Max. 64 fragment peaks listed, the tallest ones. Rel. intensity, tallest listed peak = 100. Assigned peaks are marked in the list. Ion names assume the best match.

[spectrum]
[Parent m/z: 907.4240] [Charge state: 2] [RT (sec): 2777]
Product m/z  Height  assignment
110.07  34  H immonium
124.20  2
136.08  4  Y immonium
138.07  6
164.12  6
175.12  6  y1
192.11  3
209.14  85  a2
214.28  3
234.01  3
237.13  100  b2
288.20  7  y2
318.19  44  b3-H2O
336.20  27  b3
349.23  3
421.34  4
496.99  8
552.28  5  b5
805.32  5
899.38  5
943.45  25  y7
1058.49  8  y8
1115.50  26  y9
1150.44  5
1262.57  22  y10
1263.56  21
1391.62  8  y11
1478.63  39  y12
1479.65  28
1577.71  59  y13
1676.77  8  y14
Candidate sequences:
  HVVSEFGDSYFEELR - high
Intensity explained: 83% | Backbone bonds with an ion: 10 of 14 | Order not shown by the fragments: S9-E13

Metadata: The sample material stems from Homo sapiens. Which fragmentation method? HCD.